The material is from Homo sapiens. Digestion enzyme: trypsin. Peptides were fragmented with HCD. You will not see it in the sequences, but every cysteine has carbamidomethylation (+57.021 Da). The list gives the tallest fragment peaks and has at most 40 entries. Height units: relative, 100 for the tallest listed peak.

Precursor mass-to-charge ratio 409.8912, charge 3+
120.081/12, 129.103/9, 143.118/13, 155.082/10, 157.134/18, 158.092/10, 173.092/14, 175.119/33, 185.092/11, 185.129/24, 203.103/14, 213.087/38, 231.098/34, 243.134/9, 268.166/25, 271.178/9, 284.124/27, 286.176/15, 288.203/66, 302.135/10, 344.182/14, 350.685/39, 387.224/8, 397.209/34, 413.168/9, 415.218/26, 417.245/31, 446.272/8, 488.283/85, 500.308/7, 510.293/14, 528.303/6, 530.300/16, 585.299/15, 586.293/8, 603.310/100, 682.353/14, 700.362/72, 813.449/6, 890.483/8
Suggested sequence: LATELPDAELR [99%]
Modified residues: none
Elemental formula: C53H90N14O19
Monoisotopic mass: 1226.6507 Da
Precursor error: +0.9 ppm
Protein: Cullin-5 (CUL5, Q93034)
Organism: Homo sapiens
Neutral mass: 1226.652 Da
Residues the ladder does not order: L1-A2
Annotation:
155.082  int AT-18
157.134  a2
158.092  y1-17
173.092  int AT
175.119  y1
185.092  int PD-28
185.129  b2
203.103  int TE-28
213.087  int PD
231.098  int TE
243.134  int EL
268.166  b3-18
271.178  y2-17
284.124  int PDA
286.176  b3
288.203  y2
302.135  int ATE
344.182  int TEL
350.685  y6^2
387.224  a4
397.209  b4-18
413.168  int PDAE
415.218  b4
417.245  y3
488.283  y4
500.308  a5
510.293  b5-18
528.303  b5
585.299  y5-18
603.310  y5
682.353  y6-18
700.362  y6
813.449  y7